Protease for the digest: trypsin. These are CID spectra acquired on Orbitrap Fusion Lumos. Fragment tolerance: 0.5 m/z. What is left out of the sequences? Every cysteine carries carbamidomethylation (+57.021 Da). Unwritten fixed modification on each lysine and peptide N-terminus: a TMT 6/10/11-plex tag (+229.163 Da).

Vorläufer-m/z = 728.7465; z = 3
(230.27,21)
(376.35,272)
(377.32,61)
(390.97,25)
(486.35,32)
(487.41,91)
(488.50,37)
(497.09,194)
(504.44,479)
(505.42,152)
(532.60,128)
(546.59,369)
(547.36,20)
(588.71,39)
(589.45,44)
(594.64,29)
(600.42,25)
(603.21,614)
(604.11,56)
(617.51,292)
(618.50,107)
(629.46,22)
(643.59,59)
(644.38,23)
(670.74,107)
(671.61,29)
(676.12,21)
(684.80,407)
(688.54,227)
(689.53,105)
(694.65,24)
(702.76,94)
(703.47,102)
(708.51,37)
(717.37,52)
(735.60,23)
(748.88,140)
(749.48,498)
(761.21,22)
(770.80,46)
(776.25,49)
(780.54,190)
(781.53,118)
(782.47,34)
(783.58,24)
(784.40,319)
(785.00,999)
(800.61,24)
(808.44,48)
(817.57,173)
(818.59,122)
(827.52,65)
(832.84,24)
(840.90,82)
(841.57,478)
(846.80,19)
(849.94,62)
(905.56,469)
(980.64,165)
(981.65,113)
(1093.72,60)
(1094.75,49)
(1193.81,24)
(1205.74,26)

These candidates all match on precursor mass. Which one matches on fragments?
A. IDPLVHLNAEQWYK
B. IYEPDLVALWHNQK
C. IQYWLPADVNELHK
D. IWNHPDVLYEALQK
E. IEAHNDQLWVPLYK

(D)
Ion matches (b and y): 1 for A, 5 for B, 2 for C, 19 for D and 2 for E.

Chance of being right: 0.99
Fragment ions: 376.35 -> y(1)+; 377.32 -> y(1)+ 13C; 390.97 -> b(4)++; 486.35 -> y(2)-H2O+; 487.41 -> y(2)-NH3+; 488.50 -> y(2)-NH3+ 13C; 497.09 -> b(6)++; 504.44 -> y(2)+; 505.42 -> y(2)+ 13C; 546.59 -> b(7)++; 600.42 -> y(3)-NH3+; 603.21 -> b(8)++; 617.51 -> y(3)+; 618.50 -> y(3)+ 13C; 643.59 -> b(3)+; 684.80 -> b(9)++; 688.54 -> y(4)+; 689.53 -> y(4)+ 13C; 702.76 -> y(10)++; 748.88 -> b(10)++; 780.54 -> b(4)+; 781.53 -> b(4)+ 13C; 784.40 -> b(11)++; 800.61 -> y(5)-NH3+; 817.57 -> y(5)+; 840.90 -> b(12)++; 980.64 -> y(6)+; 981.65 -> y(6)+ 13C; 1093.72 -> y(7)+; 1094.75 -> y(7)+ 13C